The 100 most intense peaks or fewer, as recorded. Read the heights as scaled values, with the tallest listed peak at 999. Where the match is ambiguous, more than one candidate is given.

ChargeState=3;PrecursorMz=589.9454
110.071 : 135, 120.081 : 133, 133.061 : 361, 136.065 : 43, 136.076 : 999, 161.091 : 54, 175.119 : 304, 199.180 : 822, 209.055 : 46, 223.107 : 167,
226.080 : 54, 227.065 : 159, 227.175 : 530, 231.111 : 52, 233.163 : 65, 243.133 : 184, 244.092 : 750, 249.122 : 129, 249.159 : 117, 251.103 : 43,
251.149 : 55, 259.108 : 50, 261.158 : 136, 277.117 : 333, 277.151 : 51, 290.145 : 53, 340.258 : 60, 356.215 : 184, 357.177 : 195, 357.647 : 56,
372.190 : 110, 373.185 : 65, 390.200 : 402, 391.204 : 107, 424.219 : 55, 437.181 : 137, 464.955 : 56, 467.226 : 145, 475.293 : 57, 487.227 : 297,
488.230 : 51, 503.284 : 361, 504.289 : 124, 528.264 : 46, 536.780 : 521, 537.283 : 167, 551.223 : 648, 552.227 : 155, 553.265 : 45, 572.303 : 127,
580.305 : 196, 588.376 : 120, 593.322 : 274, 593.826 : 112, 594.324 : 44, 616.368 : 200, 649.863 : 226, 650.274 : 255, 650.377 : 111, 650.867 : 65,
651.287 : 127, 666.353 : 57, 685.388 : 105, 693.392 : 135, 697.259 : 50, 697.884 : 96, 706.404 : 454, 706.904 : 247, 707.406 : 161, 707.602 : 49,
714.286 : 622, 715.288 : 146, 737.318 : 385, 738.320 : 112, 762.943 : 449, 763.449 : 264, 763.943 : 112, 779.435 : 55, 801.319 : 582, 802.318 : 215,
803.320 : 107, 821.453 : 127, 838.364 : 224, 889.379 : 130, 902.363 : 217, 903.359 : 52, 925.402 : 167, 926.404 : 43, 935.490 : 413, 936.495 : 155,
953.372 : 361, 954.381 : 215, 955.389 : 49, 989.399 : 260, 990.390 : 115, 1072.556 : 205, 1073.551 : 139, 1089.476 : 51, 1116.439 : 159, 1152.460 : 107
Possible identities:
- ILEFLYSTSYNM(ox)DR	very high
PTMs: oxidation on M12 | Elemental formula: C79H118N18O26S | Calculated mass: 1766.8185 Da | Precursor mass error: -2.4 ppm | Order not fixed by the main ion series: none
What each peak is: F immonium at 120.081 | Y immonium at 136.076 | y1 at 175.119 | a2 at 199.180 | b2 at 227.175 | y2 at 290.145 | b3 at 356.215 | y5++ at 357.647 | int LEF-H2O at 372.190 | y3-CH4SO at 373.185 | int LEF at 390.200 | int LEF M+1 at 391.204 | int FLY at 424.219 | y3 at 437.181 | a4 at 475.293 | y4-CH4SO at 487.227 | y4-CH4SO M+1 at 488.230 | b4 at 503.284 | b4 M+1 at 504.289 | y4 at 551.223 | y4 M+1 at 552.227 | int EFLY at 553.265 | a5 at 588.376 | b5 at 616.368 | y5-NH3 at 697.259 | y5 at 714.286 | y5 M+1 at 715.288 | y6-CH4SO at 737.318 | y6-CH4SO M+1 at 738.320 | b6 at 779.435 | y6 at 801.319 | y6 M+1 at 802.318 | y6 M+2 at 803.320 | y7-CH4SO at 838.364 | y7 at 902.363 | y7 M+1 at 903.359 | y8-CH4SO at 925.402 | y8-CH4SO M+1 at 926.404 | y8 at 989.399 | y9 at 1152.460

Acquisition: Species: Homo sapiens. Protein digestion was performed with trypsin. Acquired with HCD fragmentation.